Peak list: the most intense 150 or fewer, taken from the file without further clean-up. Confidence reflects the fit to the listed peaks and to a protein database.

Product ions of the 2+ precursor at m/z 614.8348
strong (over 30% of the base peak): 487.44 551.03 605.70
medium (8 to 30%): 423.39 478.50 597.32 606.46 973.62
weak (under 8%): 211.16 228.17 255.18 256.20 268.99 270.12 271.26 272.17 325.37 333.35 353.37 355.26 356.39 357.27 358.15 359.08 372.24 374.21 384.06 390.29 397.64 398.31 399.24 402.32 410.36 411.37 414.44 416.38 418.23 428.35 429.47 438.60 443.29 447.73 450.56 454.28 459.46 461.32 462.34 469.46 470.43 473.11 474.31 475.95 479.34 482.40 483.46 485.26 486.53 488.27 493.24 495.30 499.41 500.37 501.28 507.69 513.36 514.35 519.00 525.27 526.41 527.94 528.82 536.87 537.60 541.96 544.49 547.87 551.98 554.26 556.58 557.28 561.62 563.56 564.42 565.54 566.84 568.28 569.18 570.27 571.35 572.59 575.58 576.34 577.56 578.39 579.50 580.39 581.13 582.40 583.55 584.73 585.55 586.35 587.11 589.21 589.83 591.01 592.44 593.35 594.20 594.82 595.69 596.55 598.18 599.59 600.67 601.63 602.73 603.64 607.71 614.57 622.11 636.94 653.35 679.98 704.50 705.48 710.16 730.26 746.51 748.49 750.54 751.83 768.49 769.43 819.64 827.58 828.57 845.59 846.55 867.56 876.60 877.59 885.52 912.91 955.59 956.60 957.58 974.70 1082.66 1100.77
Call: VGVPGDKDASRK
Conf.: 0.99
Chemical formula: C51H89N17O18; Monoisotopic mass: 1227.6571 Da; Mass error: -1.7 ppm; Share of listed intensity explained: 51%; Neutral mass: 1227.655 Da; Order taken from the database: G5-D6, A9-K12
Ion assignments: y4 (461.32), y4 iso1 (462.34), y9-H2O 2+ (478.50), y9 2+ (487.44), b6 (525.27), b6 iso1 (526.41), y10 2+ (536.87), y11 2+ (565.54), y5 (576.34), precursor-H2O 2+ (605.70), y6 (704.50), y6 iso1 (705.48), b8 (768.49), b8 iso1 (769.43), y8 (876.60), y8 iso1 (877.59), y9 (973.62), y9 iso1 (974.70)

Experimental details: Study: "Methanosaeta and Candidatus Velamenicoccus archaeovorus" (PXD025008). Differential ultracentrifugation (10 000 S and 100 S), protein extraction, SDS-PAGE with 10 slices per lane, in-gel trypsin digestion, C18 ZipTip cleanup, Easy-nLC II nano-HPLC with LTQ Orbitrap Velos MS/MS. The peptides result from digestion with trypsin. For these measurements the instrument was LTQ Orbitrap Velos and fragmentation was done by CID. MS2 resolution: low (0.5 m/z tolerance).